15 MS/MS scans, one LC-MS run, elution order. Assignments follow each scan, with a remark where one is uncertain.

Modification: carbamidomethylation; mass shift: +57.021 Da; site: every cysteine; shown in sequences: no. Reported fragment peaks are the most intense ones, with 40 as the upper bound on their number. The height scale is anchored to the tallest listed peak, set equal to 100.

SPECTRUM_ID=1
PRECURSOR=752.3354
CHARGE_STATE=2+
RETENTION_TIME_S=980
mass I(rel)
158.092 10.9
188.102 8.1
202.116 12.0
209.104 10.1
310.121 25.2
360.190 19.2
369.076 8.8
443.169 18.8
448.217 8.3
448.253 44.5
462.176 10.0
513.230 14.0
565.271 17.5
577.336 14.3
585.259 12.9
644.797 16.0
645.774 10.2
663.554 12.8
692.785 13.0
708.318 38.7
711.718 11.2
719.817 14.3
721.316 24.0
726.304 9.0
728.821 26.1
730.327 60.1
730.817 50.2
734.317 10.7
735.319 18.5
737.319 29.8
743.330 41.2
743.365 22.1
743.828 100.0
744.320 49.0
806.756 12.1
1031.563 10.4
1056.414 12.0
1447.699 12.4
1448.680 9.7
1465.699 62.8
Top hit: none found

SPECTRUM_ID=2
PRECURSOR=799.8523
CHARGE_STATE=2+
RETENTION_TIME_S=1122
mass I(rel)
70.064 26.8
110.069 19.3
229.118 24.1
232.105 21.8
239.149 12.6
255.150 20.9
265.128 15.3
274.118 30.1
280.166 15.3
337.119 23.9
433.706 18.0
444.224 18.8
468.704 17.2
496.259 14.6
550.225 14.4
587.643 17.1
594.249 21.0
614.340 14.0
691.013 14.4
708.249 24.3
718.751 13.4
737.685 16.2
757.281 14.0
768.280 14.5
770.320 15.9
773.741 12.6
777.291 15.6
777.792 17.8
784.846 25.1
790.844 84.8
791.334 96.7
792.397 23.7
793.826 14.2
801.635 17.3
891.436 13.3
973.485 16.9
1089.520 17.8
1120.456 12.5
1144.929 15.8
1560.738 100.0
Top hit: unidentified

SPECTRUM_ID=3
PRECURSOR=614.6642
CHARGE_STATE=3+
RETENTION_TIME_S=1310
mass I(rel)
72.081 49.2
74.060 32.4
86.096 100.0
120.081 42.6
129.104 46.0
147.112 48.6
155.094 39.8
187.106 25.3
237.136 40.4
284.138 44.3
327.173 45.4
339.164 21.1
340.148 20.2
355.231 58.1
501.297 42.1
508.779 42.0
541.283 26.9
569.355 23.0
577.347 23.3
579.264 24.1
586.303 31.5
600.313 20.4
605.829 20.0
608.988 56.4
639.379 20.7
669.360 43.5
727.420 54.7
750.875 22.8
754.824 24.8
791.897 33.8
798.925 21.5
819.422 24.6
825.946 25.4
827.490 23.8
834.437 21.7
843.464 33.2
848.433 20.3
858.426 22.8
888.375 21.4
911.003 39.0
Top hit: unassigned

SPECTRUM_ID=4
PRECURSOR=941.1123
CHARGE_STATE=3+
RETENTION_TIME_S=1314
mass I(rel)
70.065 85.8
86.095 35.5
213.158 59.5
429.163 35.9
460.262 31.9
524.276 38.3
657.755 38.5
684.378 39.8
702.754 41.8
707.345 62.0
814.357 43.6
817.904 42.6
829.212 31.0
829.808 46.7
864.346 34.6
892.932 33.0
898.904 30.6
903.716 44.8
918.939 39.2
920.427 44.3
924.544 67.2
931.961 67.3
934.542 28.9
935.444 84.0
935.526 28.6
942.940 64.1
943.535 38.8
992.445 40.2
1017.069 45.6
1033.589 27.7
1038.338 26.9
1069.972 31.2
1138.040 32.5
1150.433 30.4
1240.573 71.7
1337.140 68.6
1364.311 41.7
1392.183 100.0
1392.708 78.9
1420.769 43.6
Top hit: IVETLQHIVLNNQQDFHDDVSYR with a calcium ion in place of two protons (+37.947 Da); the site is not settled
Conf.: low
Fragment annotation:
* 86.095 = imm(L/I)
* 213.158 = b2
* 524.276 = y4
* 684.378 = b6
* 829.808 = y13-17(2+)
* 934.542 = b8
* 935.444 = precursor-17(3+)
* 992.445 = y16-17(2+)
* 1033.589 = b9
* 1240.573 = y20(2+)

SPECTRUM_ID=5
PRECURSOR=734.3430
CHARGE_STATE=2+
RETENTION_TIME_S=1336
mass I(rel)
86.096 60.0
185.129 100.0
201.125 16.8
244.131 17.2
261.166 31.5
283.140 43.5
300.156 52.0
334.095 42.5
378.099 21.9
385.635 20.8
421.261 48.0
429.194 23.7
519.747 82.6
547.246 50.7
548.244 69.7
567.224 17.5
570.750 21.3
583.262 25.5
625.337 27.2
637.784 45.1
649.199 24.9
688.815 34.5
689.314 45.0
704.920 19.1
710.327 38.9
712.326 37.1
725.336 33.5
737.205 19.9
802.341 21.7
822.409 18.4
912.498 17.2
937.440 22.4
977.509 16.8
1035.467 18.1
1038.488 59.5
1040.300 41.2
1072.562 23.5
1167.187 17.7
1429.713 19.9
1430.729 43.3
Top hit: IADEPEFEDFVR at M+1
Conf.: low
Fragment annotation:
* 86.096 = imm(L/I)
* 185.129 = b2
* 300.156 = b3
* 421.261 = y3
* 429.194 = b4
* 519.747 = y8(2+)
* 725.336 = precursor-17(2+)
* 1038.488 = y8

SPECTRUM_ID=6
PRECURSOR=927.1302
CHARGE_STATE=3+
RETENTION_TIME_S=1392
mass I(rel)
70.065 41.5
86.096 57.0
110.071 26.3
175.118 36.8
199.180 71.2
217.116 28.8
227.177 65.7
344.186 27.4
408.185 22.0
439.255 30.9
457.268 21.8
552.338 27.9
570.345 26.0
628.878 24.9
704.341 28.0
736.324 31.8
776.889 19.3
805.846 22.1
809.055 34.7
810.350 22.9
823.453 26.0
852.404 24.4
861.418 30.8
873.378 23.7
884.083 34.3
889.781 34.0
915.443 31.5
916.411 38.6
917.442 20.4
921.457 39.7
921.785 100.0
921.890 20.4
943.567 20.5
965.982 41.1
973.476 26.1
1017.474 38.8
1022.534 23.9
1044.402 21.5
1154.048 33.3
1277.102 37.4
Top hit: IIETLQHIVLNNQQDFHD[Dehydrated]DVSYR
Conf.: very low
Other candidates: IIETLQHIVLNNQQDFHDD[Dehydrated]VSYR - very low
These differ only in where the modification sits.
Fragment annotation (best match):
* 86.096 = imm(L/I)
* 110.071 = imm(H)
* 175.118 = y1
* 199.180 = a2
* 227.177 = b2
* 408.185 = y3-17
* 439.255 = b4-18
* 457.268 = b4
* 552.338 = b5-18
* 570.345 = b5
* 628.878 = b11-18(2+)
* 736.324 = y6
* 810.350 = y13(2+)
* 873.378 = y7
* 916.411 = y15(2+)
* 921.457 = precursor-17(3+)
* 921.785 = precursor-17(3+) isotope
* 1022.534 = b17(2+)
* 1277.102 = y21(2+)

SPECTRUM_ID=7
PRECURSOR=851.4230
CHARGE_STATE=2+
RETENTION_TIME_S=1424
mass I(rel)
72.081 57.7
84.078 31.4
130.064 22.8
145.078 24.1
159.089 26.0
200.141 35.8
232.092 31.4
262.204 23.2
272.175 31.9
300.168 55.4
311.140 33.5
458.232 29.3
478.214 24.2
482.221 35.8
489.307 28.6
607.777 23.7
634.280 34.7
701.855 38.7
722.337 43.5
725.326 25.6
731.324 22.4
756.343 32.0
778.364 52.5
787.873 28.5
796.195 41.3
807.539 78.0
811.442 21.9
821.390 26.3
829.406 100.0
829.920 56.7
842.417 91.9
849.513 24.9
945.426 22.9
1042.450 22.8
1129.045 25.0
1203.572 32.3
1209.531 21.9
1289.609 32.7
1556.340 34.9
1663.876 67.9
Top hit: unidentified

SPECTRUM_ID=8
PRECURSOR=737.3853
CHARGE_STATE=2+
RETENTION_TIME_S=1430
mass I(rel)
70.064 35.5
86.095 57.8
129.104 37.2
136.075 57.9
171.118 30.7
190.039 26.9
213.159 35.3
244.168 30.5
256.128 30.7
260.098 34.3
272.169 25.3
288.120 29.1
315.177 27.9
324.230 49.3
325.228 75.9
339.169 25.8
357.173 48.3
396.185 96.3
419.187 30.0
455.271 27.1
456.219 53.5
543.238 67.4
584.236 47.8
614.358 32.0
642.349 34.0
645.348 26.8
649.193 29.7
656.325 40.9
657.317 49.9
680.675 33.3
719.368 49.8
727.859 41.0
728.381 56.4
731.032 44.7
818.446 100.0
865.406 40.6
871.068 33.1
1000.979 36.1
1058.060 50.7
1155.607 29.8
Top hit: [Formyl]-VGATGEIFVVNSPR
Conf.: low
Fragment annotation:
* 70.064 = imm(P)
* 86.095 = imm(L/I)
* 256.128 = b3
* 272.169 = y2
* 288.120 = internal TGE
* 339.169 = b4-18
* 357.173 = b4
* 396.185 = b5-18
* 456.219 = y4-17
* 543.238 = b6
* 645.348 = y12(2+)
* 656.325 = b7
* 728.381 = precursor-18(2+)
* 818.446 = y7

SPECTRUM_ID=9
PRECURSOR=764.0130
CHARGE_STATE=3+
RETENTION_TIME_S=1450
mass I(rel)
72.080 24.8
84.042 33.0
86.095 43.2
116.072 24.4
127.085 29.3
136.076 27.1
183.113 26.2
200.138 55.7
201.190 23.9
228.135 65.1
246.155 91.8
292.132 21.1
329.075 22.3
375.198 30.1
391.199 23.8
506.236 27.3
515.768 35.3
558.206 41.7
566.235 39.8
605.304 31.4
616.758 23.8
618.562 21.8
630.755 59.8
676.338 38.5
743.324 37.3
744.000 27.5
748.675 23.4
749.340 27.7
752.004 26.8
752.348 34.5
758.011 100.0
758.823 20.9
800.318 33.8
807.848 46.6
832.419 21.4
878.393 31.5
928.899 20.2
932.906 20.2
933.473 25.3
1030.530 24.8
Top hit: unknown

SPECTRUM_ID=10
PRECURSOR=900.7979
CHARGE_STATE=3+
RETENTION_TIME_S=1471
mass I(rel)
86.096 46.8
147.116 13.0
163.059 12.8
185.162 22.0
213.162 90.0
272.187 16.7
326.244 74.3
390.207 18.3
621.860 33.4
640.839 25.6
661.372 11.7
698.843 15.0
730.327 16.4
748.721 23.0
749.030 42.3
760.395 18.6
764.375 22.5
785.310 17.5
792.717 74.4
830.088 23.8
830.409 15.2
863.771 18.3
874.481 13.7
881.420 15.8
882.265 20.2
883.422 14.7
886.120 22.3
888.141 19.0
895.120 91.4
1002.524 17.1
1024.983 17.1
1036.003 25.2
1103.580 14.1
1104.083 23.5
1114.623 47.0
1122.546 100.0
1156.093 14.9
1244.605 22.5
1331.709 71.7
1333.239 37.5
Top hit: IVLMPVHTDADIDKIQLEIQAGSR and a potassium ion in place of a proton (+37.956 Da), position not fixed by the fragments
Conf.: low
Fragment annotation:
* 86.096 = imm(L/I)
* 185.162 = a2
* 213.162 = b2
* 326.244 = b3
* 390.207 = y4
* 621.860 = y11(2+)
* 760.395 = y7
* 895.120 = precursor-17(3+)
* 1114.623 = y10
* 1122.546 = y20(2+)
* 1156.093 = b20(2+)
* 1244.605 = y22(2+)

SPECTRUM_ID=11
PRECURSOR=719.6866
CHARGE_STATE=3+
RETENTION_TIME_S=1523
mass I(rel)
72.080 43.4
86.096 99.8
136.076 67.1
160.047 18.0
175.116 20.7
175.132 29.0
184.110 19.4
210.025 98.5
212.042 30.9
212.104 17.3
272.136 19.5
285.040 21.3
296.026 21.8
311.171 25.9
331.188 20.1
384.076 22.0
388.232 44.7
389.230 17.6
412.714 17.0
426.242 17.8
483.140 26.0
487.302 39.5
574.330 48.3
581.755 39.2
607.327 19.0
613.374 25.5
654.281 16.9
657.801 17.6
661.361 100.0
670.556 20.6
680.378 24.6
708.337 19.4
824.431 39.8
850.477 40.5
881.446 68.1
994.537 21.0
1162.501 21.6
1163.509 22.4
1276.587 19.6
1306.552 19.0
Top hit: HMGYVM[Oxidation]AQLDGLYVGAMKR at M+1
Conf.: very low
Other candidates: HM[Oxidation]GYVMAQLDGLYVGAMKR at M+1 - very low
These differ only in where the modification sits.
Fragment annotation (best match):
* 72.080 = imm(V)
* 86.096 = imm(L/I)
* 136.076 = imm(Y)
* 175.116 = y1
* 331.188 = y6(2+)
* 412.714 = y7(2+)
* 581.755 = b10(2+)
* 657.801 = b12-18(2+)
* 661.361 = y6
* 824.431 = y7
* 994.537 = y9
* 1162.501 = b10
* 1163.509 = b10 isotope

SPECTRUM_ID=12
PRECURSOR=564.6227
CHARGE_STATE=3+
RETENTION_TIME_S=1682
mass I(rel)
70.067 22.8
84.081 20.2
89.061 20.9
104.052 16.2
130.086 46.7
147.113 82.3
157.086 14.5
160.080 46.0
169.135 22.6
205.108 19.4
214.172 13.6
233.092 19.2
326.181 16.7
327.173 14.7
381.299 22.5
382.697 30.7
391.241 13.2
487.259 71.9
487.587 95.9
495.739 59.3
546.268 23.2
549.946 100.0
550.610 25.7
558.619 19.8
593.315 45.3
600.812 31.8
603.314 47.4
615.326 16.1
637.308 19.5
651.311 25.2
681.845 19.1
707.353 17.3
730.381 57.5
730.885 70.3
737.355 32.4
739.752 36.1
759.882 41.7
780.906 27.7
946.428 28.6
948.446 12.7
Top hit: MTPVLLPEAVPDIMK with a calcium ion in place of two protons (+37.947 Da); the site is not settled
Conf.: low
Fragment annotation:
* 70.067 = imm(P)
* 84.081 = imm(K-17)
* 104.052 = imm(M)
* 130.086 = y1-17
* 147.113 = y1
* 233.092 = b2
* 391.241 = y3
* 487.259 = y13(3+)
* 558.619 = precursor-18(3+)
* 603.314 = y5
* 681.845 = y12(2+)
* 730.381 = y13(2+)
* 730.885 = y13(2+) isotope
* 780.906 = y14(2+)

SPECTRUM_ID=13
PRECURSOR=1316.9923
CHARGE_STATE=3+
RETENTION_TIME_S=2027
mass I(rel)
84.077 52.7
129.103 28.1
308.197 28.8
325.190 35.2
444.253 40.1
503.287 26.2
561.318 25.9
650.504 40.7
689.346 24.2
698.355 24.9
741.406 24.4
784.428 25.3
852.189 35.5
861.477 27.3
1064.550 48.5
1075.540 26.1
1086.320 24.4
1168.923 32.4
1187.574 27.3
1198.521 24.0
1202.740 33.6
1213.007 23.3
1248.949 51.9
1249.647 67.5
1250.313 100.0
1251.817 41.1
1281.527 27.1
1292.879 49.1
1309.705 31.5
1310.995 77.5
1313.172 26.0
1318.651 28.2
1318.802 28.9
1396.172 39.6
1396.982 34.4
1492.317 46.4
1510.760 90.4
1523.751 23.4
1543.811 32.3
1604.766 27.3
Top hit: SDLKPSLYVHTVATMGVNTEYFQ[Deamidated]HAVEIQGEVQTR
Conf.: very low
Other candidates: SDLKPSLYVHTVATMGVN[Deamidated]TEYFQHAVEIQGEVQTR - very low; SDLKPSLYVHTVATMGVNTEYFQHAVEIQGEVQTR at M+1 - very low
Fragment annotation (best match):
* 444.253 = b4
* 503.287 = y4
* 689.346 = y6
* 741.406 = b7
* 1310.995 = precursor-18(3+)
* 1396.172 = b25(2+)
* 1604.766 = y28(2+)

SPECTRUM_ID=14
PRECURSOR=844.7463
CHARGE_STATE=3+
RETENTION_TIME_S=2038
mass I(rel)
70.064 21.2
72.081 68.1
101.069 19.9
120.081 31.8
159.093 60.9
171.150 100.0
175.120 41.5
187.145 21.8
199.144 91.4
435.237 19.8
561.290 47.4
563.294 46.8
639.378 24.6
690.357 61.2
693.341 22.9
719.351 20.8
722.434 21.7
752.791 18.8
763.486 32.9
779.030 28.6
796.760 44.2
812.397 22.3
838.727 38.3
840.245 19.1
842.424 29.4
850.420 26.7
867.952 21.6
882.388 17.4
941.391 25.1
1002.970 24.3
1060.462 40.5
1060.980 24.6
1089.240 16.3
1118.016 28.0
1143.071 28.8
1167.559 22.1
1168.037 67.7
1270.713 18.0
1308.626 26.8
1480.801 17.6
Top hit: VVTLDQIESVWVQFASEQPYR, carrying a potassium ion in place of a proton (+37.956 Da) at an undetermined site
Conf.: low
Fragment annotation:
* 70.064 = imm(P)
* 72.081 = imm(V)
* 120.081 = imm(F)
* 159.093 = imm(W)
* 171.150 = a2
* 175.120 = y1
* 199.144 = b2
* 435.237 = y3
* 563.294 = y4
* 838.727 = precursor-18(3+)
* 850.420 = y7
* 882.388 = y14(2+)
* 1002.970 = y16(2+)
* 1060.462 = y17(2+)
* 1167.559 = y19(2+)
* 1308.626 = b11

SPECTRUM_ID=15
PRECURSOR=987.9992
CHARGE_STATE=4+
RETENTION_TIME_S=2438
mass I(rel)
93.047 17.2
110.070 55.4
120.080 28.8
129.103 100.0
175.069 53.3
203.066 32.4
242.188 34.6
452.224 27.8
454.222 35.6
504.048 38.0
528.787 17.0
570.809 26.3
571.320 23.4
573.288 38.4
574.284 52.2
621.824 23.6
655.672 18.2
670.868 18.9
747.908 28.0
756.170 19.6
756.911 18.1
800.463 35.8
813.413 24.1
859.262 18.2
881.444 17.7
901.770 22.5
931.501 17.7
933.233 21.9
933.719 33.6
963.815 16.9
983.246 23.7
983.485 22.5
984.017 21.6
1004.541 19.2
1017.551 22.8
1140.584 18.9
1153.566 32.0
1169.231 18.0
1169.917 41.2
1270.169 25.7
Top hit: SDLKPSLYVHTVATMGVNTEYFQHAVEIQ[Deamidated]GEVQTR
Conf.: very low
Other candidates: SDLKPSLYVHTVATMGVNTEYFQHAVEIQGEVQTR at M+1 - very low; SDLKPSLYVHTVATMGVNTEYFQHAVEIQGEVQ[Deamidated]TR - very low
Fragment annotation (best match):
* 110.070 = imm(H)
* 120.080 = imm(F)
* 175.069 = a2
* 203.066 = b2
* 570.809 = b10(2+)
* 670.868 = b12(2+)
* 747.908 = b14-18(2+)
* 756.911 = b14(2+)
* 813.413 = b15-18(2+)
* 931.501 = y8
* 963.815 = b26(3+)
* 983.485 = precursor-18(4+)
* 1140.584 = b10
* 1153.566 = y20(2+)
* 1169.231 = y31(3+)

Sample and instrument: Protein cleavage by trypsin. Peptide fragmentation: CID.